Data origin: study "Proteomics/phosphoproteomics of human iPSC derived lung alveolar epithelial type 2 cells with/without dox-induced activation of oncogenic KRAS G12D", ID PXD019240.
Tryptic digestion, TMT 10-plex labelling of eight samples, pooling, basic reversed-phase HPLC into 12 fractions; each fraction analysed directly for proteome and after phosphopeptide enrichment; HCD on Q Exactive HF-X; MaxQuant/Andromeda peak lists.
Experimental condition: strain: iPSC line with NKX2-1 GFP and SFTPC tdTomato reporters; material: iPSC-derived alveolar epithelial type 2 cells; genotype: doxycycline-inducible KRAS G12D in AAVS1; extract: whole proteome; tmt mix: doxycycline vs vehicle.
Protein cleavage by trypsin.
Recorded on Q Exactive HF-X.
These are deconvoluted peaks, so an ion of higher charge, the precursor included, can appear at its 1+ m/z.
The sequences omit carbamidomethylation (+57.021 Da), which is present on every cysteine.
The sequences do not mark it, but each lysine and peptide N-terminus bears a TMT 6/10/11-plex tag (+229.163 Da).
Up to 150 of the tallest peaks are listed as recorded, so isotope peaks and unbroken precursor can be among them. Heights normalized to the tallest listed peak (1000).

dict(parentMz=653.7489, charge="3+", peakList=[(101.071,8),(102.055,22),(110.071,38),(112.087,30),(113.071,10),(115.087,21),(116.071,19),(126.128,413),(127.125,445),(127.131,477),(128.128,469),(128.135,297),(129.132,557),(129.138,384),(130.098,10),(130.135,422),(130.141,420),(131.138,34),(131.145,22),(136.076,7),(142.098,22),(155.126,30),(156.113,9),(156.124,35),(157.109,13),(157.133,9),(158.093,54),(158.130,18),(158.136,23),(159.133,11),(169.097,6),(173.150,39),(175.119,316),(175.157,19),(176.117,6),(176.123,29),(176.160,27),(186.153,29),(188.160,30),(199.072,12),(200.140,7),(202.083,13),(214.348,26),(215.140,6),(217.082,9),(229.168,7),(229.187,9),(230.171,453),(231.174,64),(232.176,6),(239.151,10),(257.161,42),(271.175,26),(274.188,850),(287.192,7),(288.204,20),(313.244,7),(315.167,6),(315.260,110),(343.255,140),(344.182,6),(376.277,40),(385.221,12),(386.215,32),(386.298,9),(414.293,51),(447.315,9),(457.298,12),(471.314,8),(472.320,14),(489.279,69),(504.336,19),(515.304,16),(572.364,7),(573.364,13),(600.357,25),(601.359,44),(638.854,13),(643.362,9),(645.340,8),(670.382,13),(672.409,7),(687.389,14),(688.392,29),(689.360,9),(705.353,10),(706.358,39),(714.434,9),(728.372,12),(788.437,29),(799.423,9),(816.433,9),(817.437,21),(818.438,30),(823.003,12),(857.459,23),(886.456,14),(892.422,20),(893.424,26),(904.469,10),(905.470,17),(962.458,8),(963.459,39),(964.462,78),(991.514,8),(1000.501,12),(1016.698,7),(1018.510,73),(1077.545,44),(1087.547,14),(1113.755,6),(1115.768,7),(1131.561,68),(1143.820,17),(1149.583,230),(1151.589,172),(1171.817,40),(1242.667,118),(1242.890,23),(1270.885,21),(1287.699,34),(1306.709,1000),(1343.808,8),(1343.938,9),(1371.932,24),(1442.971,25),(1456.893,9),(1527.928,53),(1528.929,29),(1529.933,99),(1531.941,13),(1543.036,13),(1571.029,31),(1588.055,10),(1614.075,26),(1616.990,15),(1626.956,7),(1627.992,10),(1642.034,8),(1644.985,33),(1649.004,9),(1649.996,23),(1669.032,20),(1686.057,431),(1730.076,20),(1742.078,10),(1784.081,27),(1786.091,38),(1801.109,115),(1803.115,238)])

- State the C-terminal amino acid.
  R = arginine.

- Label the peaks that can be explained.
  175.119 y1 +R | 274.188 y2 +V | 689.360 y6 | 1616.990 y10 | 343.255 b1 +L | 457.298 b2 +N | 1171.817 b4 +KK | 1270.885 b5 +V | 1371.932 b6 +T | 1442.971 b7 +A | 1571.029 b8 +Q | 1686.057 b9 +D | 157.109 y1-H2O | 158.093 y1-NH3 | 257.161 y2-NH3 | 1669.032 b9-NH3 | 315.260 a1 | 1143.820 a4 | 1242.890 a5 | 1343.938 a6 | 1543.036 a8 | 101.071 Imm-Q | 112.087 Imm-R-NH3 | 230.171 whole tag | 126.128 reporter ion | 127.125 reporter ion | 127.131 reporter ion | 128.128 reporter ion | 128.135 reporter ion | 129.132 reporter ion | 129.138 reporter ion | 130.135 reporter ion | 130.141 reporter ion | 131.138 reporter ion | 131.145 reporter ion | 176.123 y1 isotope | 231.174 whole tag isotope | 232.176 whole tag 2nd isotope

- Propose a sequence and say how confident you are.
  {"LNKKVTAQDVR": "near certain"}